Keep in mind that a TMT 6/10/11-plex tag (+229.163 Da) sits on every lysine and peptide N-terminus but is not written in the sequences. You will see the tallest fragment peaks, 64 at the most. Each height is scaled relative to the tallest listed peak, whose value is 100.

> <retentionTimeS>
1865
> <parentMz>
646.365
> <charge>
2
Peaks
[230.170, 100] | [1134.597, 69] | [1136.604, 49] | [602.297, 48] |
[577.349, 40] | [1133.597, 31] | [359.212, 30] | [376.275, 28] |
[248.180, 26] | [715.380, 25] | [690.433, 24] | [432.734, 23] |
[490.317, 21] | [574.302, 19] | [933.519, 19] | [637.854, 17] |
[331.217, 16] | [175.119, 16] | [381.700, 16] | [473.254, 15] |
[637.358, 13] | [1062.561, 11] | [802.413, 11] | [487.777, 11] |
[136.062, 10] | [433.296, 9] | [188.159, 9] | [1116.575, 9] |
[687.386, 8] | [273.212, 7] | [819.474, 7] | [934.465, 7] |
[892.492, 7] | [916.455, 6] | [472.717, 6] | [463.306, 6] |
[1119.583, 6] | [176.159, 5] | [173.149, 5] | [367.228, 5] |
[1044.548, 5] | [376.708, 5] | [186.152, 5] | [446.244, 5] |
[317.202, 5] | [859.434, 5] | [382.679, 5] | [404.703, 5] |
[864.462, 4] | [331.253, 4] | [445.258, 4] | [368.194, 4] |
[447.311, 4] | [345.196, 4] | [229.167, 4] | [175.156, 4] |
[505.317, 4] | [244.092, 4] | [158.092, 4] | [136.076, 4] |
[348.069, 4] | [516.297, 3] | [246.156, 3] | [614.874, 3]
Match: ENEISGGK 99%
Modifications: only the fixed ones; Formula: C49[13C]8H96N12[15N]2O19; Calculated monoisotopic mass: 1290.7185 Da; Backbone bonds with an ion: 7 of 7; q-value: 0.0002; Protein: Molybdenum cofactor sulfurase (mal, Q9VRA2); Residues: 141-148; Precursor neutral mass: 1290.715 Da
Peak identities: 230.170 -> intact tag, 244.092 -> internal-NE, 331.217 -> a1, 359.212 -> b1, 376.275 -> y1, 433.296 -> y2, 445.258 -> a2, 473.254 -> b2, 490.317 -> y3, 574.302 -> a3, 577.349 -> y4, 602.297 -> b3, 637.358 -> prec-H2O^2, 637.854 -> prec-NH3^2, 687.386 -> a4, 690.433 -> y5, 715.380 -> b4, 802.413 -> b5, 819.474 -> y6, 859.434 -> b6, 916.455 -> b7, 933.519 -> y7

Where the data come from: The sample comes from Drosophila melanogaster. Experimental condition: run type: fraction series; strain: w1118; material: thorax (skeletal muscle), male; mixed conditions: age 1 week and 8 weeks; fraction: 1. Enzymatic digestion was performed using trypsin. For these measurements the instrument was Orbitrap Fusion and fragmentation was done by HCD.